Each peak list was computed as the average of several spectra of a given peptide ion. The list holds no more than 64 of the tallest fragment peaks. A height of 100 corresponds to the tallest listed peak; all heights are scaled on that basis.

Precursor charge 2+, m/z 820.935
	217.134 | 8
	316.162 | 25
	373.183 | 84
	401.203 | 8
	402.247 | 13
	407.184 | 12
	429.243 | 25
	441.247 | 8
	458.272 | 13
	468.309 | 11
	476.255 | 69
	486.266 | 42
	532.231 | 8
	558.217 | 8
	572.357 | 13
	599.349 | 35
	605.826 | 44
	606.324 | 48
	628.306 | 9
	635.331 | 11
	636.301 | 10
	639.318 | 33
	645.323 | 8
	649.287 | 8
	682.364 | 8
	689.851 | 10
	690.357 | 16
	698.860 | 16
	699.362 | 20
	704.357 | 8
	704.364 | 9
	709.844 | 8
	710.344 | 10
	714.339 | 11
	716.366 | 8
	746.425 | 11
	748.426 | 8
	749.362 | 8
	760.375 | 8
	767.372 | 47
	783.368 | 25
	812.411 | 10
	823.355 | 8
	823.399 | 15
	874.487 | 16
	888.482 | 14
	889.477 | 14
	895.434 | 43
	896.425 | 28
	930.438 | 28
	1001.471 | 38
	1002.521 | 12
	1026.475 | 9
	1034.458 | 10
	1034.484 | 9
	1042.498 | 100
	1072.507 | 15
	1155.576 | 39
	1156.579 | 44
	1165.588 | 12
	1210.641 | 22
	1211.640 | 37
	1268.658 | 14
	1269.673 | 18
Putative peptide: MLQILFQQYPGFR
How sure: firm, 99%
Mods: none
Intensity explained: 54%
Residues whose order the peaks leave open: M1-L2, P10-R13
Labelled peaks: 217.134 is a2 | 373.183 is b3 | 458.272 is a4 | 468.309 is internal LQIL | 476.255 is y4 | 486.266 is b4 | 599.349 is b5 | 639.318 is y5 | 690.357 is y11-NH3(2+) | 698.860 is y11(2+) | 699.362 is y11(2+) iso1 | 746.425 is b6 | 767.372 is y6 | 812.411 is precursor-NH3(2+) | 895.434 is y7 | 896.425 is y7 iso1 | 1002.521 is b8 | 1042.498 is y8 | 1155.576 is y9 | 1156.579 is y9 iso1 | 1165.588 is b9 | 1268.658 is y10 | 1269.673 is y10 iso1

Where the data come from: The origin of the sample is Zea mays. These are CID spectra.